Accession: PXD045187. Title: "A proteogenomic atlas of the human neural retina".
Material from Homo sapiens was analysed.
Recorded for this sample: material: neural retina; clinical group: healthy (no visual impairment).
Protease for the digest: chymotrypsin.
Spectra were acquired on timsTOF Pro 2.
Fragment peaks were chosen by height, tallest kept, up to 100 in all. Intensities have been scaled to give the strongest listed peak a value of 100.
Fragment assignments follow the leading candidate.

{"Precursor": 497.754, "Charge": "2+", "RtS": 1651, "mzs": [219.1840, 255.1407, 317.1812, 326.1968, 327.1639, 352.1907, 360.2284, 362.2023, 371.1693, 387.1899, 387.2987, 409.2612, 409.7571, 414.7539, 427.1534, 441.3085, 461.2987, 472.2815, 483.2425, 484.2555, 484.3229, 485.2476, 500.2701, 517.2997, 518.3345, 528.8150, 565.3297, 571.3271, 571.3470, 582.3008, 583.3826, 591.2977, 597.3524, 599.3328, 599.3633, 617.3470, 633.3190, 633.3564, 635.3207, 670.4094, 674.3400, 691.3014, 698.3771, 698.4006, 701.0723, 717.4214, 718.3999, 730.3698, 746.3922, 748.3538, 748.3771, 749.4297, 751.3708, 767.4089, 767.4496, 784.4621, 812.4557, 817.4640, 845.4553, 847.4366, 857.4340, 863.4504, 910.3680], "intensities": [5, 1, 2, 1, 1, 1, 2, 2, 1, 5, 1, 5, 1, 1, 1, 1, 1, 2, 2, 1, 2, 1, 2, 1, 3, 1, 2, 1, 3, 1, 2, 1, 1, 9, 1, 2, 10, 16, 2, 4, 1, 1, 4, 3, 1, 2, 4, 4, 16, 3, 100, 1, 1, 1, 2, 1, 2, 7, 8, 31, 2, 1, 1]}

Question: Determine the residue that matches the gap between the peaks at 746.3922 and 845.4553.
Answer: gap=99.0631; residue=valine (V); residue mass=99.0684

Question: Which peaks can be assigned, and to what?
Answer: [(362.20, "y3 +LVM"), (518.33, "y4 +R"), (633.36, "y5 +D"), (317.18, "y5^2"), (748.38, "y6 +D"), (847.44, "y7 +V"), (633.32, "b5"), (746.39, "b6 +L"), (845.46, "b7 +V"), (730.37, "y6-H2O"), (718.40, "a6"), (817.46, "a7")]

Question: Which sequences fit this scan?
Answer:
1) FVDDRLVM	99%

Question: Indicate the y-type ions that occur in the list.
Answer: y3, y4, y5, y6 and y7.

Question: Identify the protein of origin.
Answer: Protein unc-119 homolog A (UNC119, Q13432), residues 221 to 228.